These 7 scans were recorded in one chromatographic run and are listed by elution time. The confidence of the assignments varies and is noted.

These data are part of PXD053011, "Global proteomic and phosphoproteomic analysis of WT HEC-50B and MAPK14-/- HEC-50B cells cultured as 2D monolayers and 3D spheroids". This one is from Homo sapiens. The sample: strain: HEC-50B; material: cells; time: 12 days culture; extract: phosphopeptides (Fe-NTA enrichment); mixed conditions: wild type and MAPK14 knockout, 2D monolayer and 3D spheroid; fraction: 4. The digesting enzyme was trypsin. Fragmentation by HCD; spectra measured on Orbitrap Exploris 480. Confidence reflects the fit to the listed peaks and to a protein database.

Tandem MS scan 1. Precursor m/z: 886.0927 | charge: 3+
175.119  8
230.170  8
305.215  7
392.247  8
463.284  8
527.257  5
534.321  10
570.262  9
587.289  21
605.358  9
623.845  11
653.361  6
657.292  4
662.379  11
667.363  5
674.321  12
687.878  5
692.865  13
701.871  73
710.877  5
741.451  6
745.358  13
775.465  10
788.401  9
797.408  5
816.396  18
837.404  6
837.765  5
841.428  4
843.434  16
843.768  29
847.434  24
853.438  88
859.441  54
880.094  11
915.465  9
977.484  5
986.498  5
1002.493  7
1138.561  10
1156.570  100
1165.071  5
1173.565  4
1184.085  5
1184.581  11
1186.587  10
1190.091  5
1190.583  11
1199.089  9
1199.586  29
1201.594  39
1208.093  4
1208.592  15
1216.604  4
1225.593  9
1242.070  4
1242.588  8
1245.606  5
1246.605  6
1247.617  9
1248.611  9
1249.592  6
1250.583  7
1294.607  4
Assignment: (tmtpro)-SAAAGLGGGGSRSS(ph)PGSVAASPSGGGGR
Certainty: 0.90
Molecular formula: C97[13C]7H176N35[15N]2O42P
Monoisotopic mass: 2655.2687 Da
Share of listed intensity explained: 53%
Bonds covered: 16 of 27
Peak labels: 175.12 = y(1) +R, 587.29 = y(7), 674.32 = y(8) +S, 745.36 = y(9) +A, 816.40 = y(10) +A, 915.47 = y(11) +V, 1002.49 = y(12) +S, 1156.57 = y(14) +PG, 392.25 = b(1) +(tmtpro)-S, 463.28 = b(2) +A, 534.32 = b(3) +A, 605.36 = b(4) +A, 662.38 = b(5) +G, 775.47 = b(6) +L, 623.85 = b(12) 2+, 667.36 = b(13) 2+ +S, 570.26 = y(7)-NH3, 657.29 = y(8)-NH3, 1138.56 = y(14)-H2O, 1225.59 = y(15)-H3PO4, 977.48 = y(24)-H3PO4 2+, 701.87 = b(14)-H3PO4 2+, 853.44 = p-H3PO4 3+, 880.09 = p-H2O 3+, 305.22 = cleaved tag

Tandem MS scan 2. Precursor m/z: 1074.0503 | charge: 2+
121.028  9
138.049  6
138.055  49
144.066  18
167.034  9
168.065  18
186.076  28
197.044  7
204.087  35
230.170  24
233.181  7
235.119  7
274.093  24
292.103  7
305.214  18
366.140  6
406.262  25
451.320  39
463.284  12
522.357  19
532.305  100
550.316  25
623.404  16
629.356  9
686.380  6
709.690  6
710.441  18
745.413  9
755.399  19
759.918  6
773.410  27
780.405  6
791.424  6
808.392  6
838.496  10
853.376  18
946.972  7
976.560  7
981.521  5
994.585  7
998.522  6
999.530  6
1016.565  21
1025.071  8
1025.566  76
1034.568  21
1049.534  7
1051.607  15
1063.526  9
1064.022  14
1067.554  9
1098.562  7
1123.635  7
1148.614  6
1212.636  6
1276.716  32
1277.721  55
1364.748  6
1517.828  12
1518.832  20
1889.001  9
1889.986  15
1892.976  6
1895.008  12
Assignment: (tmtpro)-TGS(ph)PGSPGAGGVQSTAK(tmtpro)
Certainty: 0.95
Not ruled out: (tmtpro)-TGSPGS(ph)PGAGGVQSTAK(tmtpro) (confidence 0.05)
Molecular formula: C75[13C]14H150N21[15N]4O33P
Monoisotopic mass: 2146.0917 Da
Share of listed intensity explained: 40%
Bonds covered: 11 of 16
Peak labels under the best match: 451.32 = y(1) +K(tmtpro), 522.36 = y(2) +A, 623.40 = y(3) +T, 710.44 = y(4) +S, 838.50 = y(5) +Q, 994.59 = y(7) +GV, 1051.61 = y(8) +G, 1276.72 = y(11) +PGA, 1517.83 = y(14) +PGS, 406.26 = b(1) +(tmtpro)-T, 463.28 = b(2) +G, 532.31 = b(3)-H3PO4, 629.36 = b(4)-H3PO4, 686.38 = b(5)-H3PO4, 773.41 = b(6)-H3PO4, 853.38 = b(6)-H2O, 998.52 = b(9)-H3PO4, 1025.07 = p-H3PO4 2+, 305.21 = cleaved tag, 999.53 = b(9)-H3PO4 iso1, 1518.83 = y(14) iso1

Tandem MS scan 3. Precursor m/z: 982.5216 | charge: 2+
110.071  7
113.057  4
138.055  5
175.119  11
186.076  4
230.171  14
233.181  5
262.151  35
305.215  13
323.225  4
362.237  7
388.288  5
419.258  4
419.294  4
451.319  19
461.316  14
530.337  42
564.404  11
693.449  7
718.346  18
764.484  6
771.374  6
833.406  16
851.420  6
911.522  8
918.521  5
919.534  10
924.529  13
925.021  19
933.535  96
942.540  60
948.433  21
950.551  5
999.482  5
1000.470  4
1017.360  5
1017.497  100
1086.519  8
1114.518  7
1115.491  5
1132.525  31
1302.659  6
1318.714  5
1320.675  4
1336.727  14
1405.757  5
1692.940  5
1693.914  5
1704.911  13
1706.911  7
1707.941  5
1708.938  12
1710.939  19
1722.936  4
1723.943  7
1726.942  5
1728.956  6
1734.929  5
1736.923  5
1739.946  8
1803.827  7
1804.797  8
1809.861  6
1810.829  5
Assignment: (tmtpro)-RS(ph)PTSTGEAELK(tmtpro)
Certainty: 0.95
Molecular formula: C68[13C]14H141N18[15N]4O30P
Monoisotopic mass: 1963.0273 Da
Share of listed intensity explained: 29%
Bonds covered: 7 of 11
Peak labels: 451.32 = y(1) +K(tmtpro), 564.40 = y(2) +L, 693.45 = y(3) +E, 764.48 = y(4) +A, 950.55 = y(6) +GE, 1336.73 = y(10), 461.32 = b(1) +(tmtpro)-R, 1318.71 = y(10)-H2O, 1405.76 = y(11)-H3PO4, 530.34 = b(2)-H3PO4, 1302.66 = b(10)-H3PO4, 933.54 = p-H3PO4 2+, 305.22 = cleaved tag

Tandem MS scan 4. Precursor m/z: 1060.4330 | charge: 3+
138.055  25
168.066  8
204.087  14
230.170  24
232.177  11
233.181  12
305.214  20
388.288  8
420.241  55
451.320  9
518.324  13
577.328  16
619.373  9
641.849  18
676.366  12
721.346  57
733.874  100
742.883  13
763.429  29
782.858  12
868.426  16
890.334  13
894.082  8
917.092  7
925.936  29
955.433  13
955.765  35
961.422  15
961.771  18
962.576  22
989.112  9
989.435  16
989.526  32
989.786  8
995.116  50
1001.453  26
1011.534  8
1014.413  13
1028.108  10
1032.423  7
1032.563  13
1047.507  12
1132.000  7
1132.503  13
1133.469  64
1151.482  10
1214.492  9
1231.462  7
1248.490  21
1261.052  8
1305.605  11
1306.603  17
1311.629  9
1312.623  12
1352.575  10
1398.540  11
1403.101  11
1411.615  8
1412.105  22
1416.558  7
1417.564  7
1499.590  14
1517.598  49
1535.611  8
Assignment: (tmtpro)-DWDK(tmtpro)ES(ph)DGPDDSRPESASDS(ph)DT
Certainty: 0.40
Not ruled out: (tmtpro)-DWDK(tmtpro)ES(ph)DGPDDSRPESAS(ph)DSDT (confidence 0.30); (tmtpro)-DWDK(tmtpro)ES(ph)DGPDDSRPES(ph)ASDSDT (confidence 0.20); none of these (confidence 0.10)
Peak labels under the best match: 420.24 = b(1) +(tmtpro)-D, 721.35 = b(3) +WD, 577.33 = b(4) 2+ +K(tmtpro), 641.85 = b(5) 2+ +E, 782.86 = b(7) 2+ +S(ph)D, 890.33 = y(9)-H3PO4, 1133.47 = y(11)-H3PO4, 1248.49 = y(12)-H3PO4, 1517.60 = y(15)-H3PO4, 676.37 = b(6)-H3PO4 2+, 733.87 = b(7)-H3PO4 2+, 868.43 = b(10)-H3PO4 2+, 925.94 = b(11)-H3PO4 2+, 1047.51 = b(13)-H3PO4 2+, 305.21 = cleaved tag

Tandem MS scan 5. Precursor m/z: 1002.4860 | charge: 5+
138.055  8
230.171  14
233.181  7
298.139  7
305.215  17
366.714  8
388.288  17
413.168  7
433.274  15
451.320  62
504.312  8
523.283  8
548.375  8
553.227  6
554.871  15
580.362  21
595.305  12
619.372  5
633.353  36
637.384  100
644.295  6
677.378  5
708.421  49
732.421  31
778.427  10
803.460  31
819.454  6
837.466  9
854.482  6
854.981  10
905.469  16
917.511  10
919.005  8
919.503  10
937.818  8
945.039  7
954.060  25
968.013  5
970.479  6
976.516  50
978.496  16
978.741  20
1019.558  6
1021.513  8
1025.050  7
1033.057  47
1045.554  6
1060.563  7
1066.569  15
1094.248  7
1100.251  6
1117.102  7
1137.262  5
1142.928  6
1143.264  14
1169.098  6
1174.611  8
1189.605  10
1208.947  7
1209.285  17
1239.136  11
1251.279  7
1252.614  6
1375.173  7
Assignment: (tmtpro)-QAEVANQETK(tmtpro)EDLPAENGETK(tmtpro)TEES(ph)PAS(ph)DEAGEK(tmtpro)
Certainty: 0.85
Not ruled out: (tmtpro)-QAEVANQETK(tmtpro)EDLPAENGETK(tmtpro)T(ph)EESPAS(ph)DEAGEK(tmtpro) (confidence 0.05); (tmtpro)-QAEVANQETK(tmtpro)EDLPAENGET(ph)K(tmtpro)TEESPAS(ph)DEAGEK(tmtpro) (confidence 0.05)
Molecular formula: C179[13C]28H337N45[15N]8O84P2
Monoisotopic mass: 5007.3905 Da
Share of listed intensity explained: 65%
Bonds covered: 19 of 33
Peak labels under the best match: 451.32 = y(1) +K(tmtpro), 580.36 = y(2) +E, 637.38 = y(3) +G, 708.42 = y(4) +A, 837.47 = y(5) +E, 644.30 = y(9) 2+, 433.27 = b(1) +(tmtpro)-Q, 504.31 = b(2) +A, 633.35 = b(3) +E, 732.42 = b(4) +V, 803.46 = b(5) +A, 917.51 = b(6) +N, 1045.55 = b(7) +Q, 1174.61 = b(8) +E, 854.48 = b(10) 2+ +TK(tmtpro), 919.01 = b(11) 2+ +E, 976.52 = b(12) 2+ +D, 1033.06 = b(13) 2+ +L, 1117.10 = b(15) 2+ +PA, 619.37 = y(3)-H2O, 819.45 = y(5)-H2O, 1021.51 = y(7)-H3PO4, 1189.61 = y(9)-H3PO4, 595.31 = y(9)-H3PO4 2+, 298.14 = PAE internal, 677.38 = K(tmtpro)ED internal, 778.43 = TK(tmtpro)ED internal, 305.22 = cleaved tag, 854.98 = b(10) 2+ iso1, 919.50 = b(11) 2+ iso1

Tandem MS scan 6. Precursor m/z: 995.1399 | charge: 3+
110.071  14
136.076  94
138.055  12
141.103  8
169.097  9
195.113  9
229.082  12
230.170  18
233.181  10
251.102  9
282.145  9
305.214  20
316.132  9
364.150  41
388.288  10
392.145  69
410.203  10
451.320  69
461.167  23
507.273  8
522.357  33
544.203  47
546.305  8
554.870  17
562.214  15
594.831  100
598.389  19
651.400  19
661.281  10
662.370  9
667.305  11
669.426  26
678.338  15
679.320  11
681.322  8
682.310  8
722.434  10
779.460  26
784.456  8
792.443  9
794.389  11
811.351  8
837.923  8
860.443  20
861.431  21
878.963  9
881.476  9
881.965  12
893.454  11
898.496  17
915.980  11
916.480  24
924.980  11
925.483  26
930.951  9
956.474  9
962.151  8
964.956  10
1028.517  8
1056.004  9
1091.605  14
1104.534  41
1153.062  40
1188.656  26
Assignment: (ac)-ADYSTVPPPSSGSAGGGGGGGGGGGVNDAFK(tmtpro)
Certainty: 0.90
Molecular formula: C120[13C]7H192N34[15N]2O47
Monoisotopic mass: 2982.3916 Da
Share of listed intensity explained: 44%
Bonds covered: 10 of 30
Peak labels: 451.32 = y(1) +K(tmtpro), 598.39 = y(2) +F, 669.43 = y(3) +A, 784.46 = y(4) +D, 898.50 = y(5) +N, 1056.00 = y(23) 2+, 1104.53 = y(24) 2+ +P, 1153.06 = y(25) 2+ +P, 229.08 = b(2) +(ac)-AD, 392.15 = b(3) +Y, 881.48 = y(5)-NH3, 461.17 = b(4)-H2O, 562.21 = b(5)-H2O, 661.28 = b(6)-H2O, 364.15 = a(3), 195.11 = PP internal, 251.10 = YS internal, 282.15 = PPS internal, 136.08 = imm Y, 305.21 = cleaved tag

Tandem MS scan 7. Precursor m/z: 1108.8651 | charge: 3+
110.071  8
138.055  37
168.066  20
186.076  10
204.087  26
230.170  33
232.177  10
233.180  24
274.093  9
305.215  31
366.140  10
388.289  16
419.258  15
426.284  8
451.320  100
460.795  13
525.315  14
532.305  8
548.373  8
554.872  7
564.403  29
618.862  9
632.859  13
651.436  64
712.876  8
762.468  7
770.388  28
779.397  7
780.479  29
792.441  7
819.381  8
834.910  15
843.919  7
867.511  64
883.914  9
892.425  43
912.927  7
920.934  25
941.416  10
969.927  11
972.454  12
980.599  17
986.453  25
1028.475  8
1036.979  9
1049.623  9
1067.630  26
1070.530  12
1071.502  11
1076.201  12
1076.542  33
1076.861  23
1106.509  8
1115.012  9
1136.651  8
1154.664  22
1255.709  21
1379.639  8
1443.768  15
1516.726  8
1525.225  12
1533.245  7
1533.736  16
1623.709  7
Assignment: (tmtpro)-NK(tmtpro)S(ph)ESQC(cam)DEDGMTSSLSESLK(tmtpro)
Certainty: 0.99
Molecular formula: C114[13C]21H226N29[15N]6O54PS2
Monoisotopic mass: 3323.5720 Da
Share of listed intensity explained: 64%
Bonds covered: 14 of 20
Peak labels: 451.32 = y(1) +K(tmtpro), 564.40 = y(2) +L, 651.44 = y(3) +S, 780.48 = y(4) +E, 867.51 = y(5) +S, 980.60 = y(6) +L, 1067.63 = y(7) +S, 1154.66 = y(8) +S, 1255.71 = y(9) +T, 1443.77 = y(11) +GM, 419.26 = b(1) +(tmtpro)-N, 426.28 = b(2) 2+ +K(tmtpro), 819.38 = b(8) 2+, 941.42 = b(10) 2+ +ED, 969.93 = b(11) 2+ +G, 762.47 = y(4)-H2O, 460.80 = b(3)-H3PO4 2+, 1049.62 = b(4)-H3PO4, 525.32 = b(4)-H3PO4 2+, 1136.65 = b(5)-H3PO4, 632.86 = b(6)-H3PO4 2+, 712.88 = b(7)-H3PO4 2+, 770.39 = b(8)-H3PO4 2+, 834.91 = b(9)-H3PO4 2+, 892.43 = b(10)-H3PO4 2+, 920.93 = b(11)-H3PO4 2+, 986.45 = b(12)-H3PO4 2+, 1036.98 = b(13)-H3PO4 2+, 1076.20 = p-H3PO4 3+, 305.22 = cleaved tag, 1076.54 = p-H3PO4 3+ iso1